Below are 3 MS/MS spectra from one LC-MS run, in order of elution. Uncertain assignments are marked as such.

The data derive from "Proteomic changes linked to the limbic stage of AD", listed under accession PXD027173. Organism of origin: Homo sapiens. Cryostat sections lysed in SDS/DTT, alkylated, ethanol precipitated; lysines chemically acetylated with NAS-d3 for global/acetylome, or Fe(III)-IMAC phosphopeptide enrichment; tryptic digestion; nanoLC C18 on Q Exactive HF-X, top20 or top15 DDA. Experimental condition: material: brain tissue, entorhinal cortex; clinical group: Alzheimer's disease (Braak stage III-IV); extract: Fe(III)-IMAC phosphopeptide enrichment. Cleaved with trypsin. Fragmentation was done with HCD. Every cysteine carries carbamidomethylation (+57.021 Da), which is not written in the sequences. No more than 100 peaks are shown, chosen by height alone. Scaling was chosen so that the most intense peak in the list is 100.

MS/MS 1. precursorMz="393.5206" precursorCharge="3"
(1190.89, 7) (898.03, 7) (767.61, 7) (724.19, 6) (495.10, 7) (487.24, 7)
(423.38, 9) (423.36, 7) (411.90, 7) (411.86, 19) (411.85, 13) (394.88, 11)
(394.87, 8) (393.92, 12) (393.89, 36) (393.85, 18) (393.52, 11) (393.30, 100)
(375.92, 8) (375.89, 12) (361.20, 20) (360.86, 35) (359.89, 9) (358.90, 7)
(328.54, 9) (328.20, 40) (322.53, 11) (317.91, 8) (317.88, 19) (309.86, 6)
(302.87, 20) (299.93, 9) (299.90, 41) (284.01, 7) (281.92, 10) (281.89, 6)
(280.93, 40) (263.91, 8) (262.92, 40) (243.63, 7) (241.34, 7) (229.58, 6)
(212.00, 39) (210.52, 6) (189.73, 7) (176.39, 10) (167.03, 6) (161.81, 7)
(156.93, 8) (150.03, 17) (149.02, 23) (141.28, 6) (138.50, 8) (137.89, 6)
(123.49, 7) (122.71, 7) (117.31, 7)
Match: no peptide assigned

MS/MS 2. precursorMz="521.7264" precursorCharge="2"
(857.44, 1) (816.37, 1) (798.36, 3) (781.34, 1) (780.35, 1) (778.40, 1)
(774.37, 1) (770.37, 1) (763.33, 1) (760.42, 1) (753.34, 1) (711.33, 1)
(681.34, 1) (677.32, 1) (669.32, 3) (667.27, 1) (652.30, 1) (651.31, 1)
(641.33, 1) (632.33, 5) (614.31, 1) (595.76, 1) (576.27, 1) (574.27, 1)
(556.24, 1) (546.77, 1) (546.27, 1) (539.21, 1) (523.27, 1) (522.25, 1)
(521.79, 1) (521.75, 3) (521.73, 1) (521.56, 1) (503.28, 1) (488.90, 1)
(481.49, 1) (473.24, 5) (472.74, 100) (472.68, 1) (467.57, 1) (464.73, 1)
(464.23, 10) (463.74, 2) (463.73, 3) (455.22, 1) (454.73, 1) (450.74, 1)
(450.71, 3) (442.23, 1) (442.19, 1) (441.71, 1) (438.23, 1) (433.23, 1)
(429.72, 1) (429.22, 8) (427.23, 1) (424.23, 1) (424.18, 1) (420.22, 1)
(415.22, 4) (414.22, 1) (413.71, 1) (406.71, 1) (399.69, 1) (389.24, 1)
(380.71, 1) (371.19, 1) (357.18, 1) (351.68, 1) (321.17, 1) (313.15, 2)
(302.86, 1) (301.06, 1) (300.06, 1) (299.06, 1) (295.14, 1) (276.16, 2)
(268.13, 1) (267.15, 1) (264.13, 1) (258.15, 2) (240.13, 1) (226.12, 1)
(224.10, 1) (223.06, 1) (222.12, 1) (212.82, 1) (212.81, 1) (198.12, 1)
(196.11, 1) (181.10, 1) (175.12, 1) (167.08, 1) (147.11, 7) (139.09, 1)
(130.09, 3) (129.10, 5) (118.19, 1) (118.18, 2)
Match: DS(ph)KENIEK - 0.99
Precursor error: +0.3 ppm | Cleavages seen: 6 of 7 | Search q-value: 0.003 | Organism: Homo sapiens
Peak labels: y1-H2O 129.10, y1-NH3 130.09, y1 147.11, y2-H2O 258.15, y2 276.16, b3-H3PO4 313.15, ENI internal 357.18, y6^2 380.71, y3 389.24, b7-H3PO4^2 399.69, y7-H3PO4^2 415.22, b4-H3PO4 442.19, parent-H3PO4^2 472.74, parent-H3PO4^2 13C 473.24, y4 503.28, parent^2 521.73, b5-H3PO4 556.24, y5-H2O 614.31, y5 632.33, b6-H3PO4 669.32, y6 760.42, b7-H3PO4 798.36

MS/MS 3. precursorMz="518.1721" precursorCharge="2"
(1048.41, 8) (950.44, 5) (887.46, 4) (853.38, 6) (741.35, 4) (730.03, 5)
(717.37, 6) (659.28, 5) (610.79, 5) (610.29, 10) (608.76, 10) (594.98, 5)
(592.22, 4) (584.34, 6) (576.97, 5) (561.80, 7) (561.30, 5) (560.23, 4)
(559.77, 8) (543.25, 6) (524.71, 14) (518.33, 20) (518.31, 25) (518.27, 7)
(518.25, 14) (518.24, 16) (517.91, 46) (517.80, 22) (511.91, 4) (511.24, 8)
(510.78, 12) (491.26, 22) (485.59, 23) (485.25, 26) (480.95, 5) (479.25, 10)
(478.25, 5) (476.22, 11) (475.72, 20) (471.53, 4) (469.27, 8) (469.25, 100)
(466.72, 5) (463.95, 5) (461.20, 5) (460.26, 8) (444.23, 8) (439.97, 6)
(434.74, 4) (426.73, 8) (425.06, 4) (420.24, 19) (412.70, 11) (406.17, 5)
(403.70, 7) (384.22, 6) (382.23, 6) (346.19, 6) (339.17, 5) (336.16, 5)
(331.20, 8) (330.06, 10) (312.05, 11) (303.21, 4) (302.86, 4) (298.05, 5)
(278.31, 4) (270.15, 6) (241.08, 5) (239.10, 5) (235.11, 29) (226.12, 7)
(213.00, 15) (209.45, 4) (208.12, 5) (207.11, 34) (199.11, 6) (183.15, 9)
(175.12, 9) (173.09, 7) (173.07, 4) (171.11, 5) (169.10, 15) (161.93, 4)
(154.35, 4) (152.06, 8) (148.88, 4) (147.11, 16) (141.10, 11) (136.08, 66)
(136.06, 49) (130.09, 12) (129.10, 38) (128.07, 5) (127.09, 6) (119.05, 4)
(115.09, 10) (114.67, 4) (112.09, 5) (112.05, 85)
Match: no peptide assigned